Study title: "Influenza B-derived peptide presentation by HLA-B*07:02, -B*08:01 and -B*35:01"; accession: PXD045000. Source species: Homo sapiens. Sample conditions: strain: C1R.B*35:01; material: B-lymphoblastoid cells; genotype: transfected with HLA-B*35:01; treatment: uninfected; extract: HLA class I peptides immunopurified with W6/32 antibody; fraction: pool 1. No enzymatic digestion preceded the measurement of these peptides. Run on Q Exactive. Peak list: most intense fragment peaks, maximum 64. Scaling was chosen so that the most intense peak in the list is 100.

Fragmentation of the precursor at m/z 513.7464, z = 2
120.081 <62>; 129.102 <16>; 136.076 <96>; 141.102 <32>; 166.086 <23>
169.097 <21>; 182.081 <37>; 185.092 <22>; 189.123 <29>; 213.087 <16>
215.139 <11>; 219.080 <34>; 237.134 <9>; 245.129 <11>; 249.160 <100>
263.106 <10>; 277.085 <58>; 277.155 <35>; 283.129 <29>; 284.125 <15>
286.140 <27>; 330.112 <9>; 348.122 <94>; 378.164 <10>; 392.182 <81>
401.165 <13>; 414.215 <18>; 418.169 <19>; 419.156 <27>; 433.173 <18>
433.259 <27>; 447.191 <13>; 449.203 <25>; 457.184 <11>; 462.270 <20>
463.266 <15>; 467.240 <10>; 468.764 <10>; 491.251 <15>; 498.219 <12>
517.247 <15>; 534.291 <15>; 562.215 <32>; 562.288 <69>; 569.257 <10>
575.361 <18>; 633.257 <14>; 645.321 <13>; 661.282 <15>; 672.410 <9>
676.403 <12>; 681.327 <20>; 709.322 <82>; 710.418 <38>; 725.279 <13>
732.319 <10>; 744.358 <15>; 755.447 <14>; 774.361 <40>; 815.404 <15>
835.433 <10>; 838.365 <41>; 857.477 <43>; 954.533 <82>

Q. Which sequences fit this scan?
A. LYDVAM[Oxidation]EAV
Assignment confidence: confident

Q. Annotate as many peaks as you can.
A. 136.076 is immonium Y; 189.123 is y2; 249.160 is a2; 277.155 is b2; 286.140 is internal DVA; 330.112 is internal AM[Oxidation]E-H2O; 348.122 is internal AM[Oxidation]E; 378.164 is internal YDV; 392.182 is b3; 419.156 is internal AM[Oxidation]EA; 433.173 is internal DVAM[Oxidation]; 447.191 is y4-H2O; 449.203 is internal YDVA; 491.251 is b4; 534.291 is a5; 562.288 is b5; 645.321 is b6-CH4SO; 681.327 is a6; 709.322 is b6; 732.319 is y7-H2O; 838.365 is b7